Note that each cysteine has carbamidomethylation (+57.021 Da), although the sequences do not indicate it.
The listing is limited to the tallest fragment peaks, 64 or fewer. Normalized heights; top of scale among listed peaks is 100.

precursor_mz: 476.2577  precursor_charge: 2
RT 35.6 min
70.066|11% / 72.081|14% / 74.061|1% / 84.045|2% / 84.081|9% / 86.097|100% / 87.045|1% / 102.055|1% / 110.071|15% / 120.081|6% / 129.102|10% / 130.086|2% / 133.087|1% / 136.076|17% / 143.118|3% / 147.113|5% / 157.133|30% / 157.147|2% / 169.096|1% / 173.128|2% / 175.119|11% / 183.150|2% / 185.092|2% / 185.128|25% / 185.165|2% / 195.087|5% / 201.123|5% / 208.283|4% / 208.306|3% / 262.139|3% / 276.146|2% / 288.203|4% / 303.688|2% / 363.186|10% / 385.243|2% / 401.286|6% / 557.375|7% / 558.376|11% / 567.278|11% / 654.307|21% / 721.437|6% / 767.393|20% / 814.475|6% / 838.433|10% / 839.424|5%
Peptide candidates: {"LALSGFTDK": "90%"}
Mods: none; Backbone bonds with an ion: 7 of 8; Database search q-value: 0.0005; Residues the ladder does not order: G5-F6
Ion assignments: y1 (147.113) | y2 (262.139) | y3 (363.186) | y5 (567.278) | y6 (654.307) | y7 (767.393) | y8 (838.433) | b2 (185.128) | b4 (385.243) | y1-H2O (129.102) | y1-NH3 (130.086) | a2 (157.133) | LS-CO internal (173.128) | LS internal (201.123) | Imm-T (74.061) | Imm-K-NH3 (84.081) | Imm-L/I (86.097) | Imm-F (120.081)

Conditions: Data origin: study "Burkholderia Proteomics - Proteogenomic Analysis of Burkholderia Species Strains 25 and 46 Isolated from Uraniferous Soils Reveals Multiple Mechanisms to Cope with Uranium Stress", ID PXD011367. Organism of origin: Burkholderia sp. H5.7(2011). Recorded for this sample: strain: SRS-46; genome: SAMN08567954; material: cells; treatment: untreated (no uranium); dose: 0 µM uranium; time: 1 day; medium: 4 M medium with 0.04% yeast extract. Proteolysis: trypsin. The data come from Q Exactive.